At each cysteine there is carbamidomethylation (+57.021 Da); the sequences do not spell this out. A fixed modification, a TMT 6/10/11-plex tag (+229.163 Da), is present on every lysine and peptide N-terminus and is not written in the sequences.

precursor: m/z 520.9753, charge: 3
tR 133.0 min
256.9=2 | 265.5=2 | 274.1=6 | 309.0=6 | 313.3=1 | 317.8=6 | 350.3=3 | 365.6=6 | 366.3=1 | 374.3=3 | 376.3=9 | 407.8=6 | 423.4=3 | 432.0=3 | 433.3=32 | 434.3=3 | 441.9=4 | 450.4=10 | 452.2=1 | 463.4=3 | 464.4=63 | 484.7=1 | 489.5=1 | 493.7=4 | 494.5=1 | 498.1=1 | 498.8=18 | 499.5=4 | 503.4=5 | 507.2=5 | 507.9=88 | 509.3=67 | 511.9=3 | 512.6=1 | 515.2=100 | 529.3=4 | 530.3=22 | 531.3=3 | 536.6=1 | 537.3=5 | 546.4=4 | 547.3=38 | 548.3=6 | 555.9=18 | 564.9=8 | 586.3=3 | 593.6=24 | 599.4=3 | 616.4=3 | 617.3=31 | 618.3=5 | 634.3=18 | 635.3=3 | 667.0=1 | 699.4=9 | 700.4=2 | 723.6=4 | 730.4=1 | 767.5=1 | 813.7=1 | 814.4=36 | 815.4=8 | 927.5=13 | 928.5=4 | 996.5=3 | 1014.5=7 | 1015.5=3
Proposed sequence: WIGLDLSNGK (prob. 99%)
Formula: C66[13C]8H119N15[15N]2O19 | Calculated mass: 1559.9077 Da | Cleavages seen: 7 of 9 | Protein: T-complex protein 1 subunit alpha (TCP1, P17987) | Protein's organism: Homo sapiens | Neutral mass: 1559.904 Da
Fragment annotation: 274.1 is y3 2+ | 317.8 is y4 2+ | 374.3 is y5 2+ | 376.3 is y1 | 407.8 is b5 2+ | 433.3 is y2 | 434.3 is y2 isotope | 464.4 is b6 2+ | 498.8 is b7-H2O 2+ | 507.9 is b7 2+ | 515.2 is precursor-H2O 3+ | 530.3 is y3-NH3 | 531.3 is y3-NH3 isotope | 547.3 is y3 | 548.3 is y3 isotope | 555.9 is b8-H2O 2+ | 564.9 is b8 2+ | 586.3 is b3 | 593.6 is b9 2+ | 616.4 is y4-H2O | 617.3 is y4-NH3 | 618.3 is y4-NH3 isotope | 634.3 is y4 | 635.3 is y4 isotope | 699.4 is b4 | 700.4 is b4 isotope | 814.4 is b5 | 815.4 is b5 isotope | 927.5 is b6 | 928.5 is b6 isotope | 996.5 is b7-H2O

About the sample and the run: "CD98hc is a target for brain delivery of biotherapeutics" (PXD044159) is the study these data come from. The sample was taken from Homo sapiens. The proteins had been digested by trypsin. MS instrument: Orbitrap Fusion | fragmentation: CID. Expect fragment mass errors of up to 0.5 m/z.